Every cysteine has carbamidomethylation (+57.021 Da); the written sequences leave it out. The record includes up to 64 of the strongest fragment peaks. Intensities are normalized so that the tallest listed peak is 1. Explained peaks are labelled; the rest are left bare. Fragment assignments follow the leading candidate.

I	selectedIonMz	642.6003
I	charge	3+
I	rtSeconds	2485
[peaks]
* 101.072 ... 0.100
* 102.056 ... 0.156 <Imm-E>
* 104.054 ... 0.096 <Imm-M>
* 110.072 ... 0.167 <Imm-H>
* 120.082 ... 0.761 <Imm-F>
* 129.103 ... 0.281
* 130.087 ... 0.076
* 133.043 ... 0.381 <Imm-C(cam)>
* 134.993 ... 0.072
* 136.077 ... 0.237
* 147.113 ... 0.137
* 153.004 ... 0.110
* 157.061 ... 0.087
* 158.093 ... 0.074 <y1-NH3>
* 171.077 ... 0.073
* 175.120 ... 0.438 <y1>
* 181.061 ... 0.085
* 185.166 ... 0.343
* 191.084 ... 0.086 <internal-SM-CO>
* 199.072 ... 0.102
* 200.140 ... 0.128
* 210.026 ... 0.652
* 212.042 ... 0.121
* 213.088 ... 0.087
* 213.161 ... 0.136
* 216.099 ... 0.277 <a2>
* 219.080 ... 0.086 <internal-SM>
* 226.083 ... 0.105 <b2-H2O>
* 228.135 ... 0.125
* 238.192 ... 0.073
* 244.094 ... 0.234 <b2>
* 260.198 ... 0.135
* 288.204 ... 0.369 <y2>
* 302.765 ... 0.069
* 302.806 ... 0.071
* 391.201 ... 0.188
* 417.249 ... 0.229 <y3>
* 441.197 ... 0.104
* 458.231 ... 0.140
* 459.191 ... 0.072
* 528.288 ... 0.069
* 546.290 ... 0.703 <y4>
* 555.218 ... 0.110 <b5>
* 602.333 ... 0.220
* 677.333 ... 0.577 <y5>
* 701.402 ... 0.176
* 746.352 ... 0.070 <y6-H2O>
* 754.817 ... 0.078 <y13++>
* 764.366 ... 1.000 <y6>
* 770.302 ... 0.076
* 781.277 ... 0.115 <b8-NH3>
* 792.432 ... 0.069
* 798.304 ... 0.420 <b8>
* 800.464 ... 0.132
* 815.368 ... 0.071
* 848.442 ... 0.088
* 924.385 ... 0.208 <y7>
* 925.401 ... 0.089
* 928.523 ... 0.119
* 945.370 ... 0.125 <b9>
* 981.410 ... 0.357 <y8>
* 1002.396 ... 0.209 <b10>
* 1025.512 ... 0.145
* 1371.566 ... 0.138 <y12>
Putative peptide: NESSHGGEFGCSMEELR
Estimated confidence: firm
Modifications: only the fixed ones
Elemental formula: C76H116N24O31S2
Matched intensity: 60%
Bond coverage: 12 of 16
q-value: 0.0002
Protein: Plasma membrane calcium-transporting ATPase 2 (Atp2b2, P11506)
Species: Rattus norvegicus

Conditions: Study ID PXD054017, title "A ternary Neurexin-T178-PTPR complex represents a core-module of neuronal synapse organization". Organisms in this study: Mus musculus and Rattus norvegicus. Protease used: trypsin. Fragmented using HCD.